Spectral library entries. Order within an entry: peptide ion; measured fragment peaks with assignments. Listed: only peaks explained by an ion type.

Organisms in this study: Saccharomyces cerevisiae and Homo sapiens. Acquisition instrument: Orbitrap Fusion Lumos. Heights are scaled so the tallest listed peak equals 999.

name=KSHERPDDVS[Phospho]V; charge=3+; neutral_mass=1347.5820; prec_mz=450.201
187.107;177 y2-98
199.107;57 b2-17
216.134;52 b2
225.098;215 SH internal
286.176;106 y3-98
401.203;68 y4-98
417.543;999 parent-98(3+)
425.712;113 b7(2+)
474.220;109 b8-18(2+)
474.713;502 b8-17(2+)
483.226;736 b8(2+)
510.245;127 SHER internal
518.246;383 y9-98(2+)
523.755;54 b9-18(2+)
524.249;202 b9-17(2+)
532.761;393 b9(2+)
561.764;980 y10-98(2+)
567.271;384 b10-98(2+)
613.279;62 y6-98
769.383;61 y7-98
898.429;330 y8-98
Probability: 99%

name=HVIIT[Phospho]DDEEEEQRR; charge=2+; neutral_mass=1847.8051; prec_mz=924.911
175.119;30 y1
209.139;39 a2
237.134;78 b2
332.207;25 b3-18
350.218;37 b3
459.279;14 y3
463.301;20 b4
546.340;18 b5-98
661.365;23 b6-98
757.857;61 y12-98(2+)
776.391;13 b7-98
806.844;13 y12(2+)
807.391;20 y13-98(2+)
875.919;999 parent-98(2+)
957.436;14 y7-18
975.448;34 y7
1072.461;10 y8-18
1073.444;11 y8-17
1090.473;38 y8
1205.500;22 y9
1288.533;27 y10-98
1401.617;21 y11-98
1514.700;32 y12-98
1576.721;18 b13-98
Probability: 99%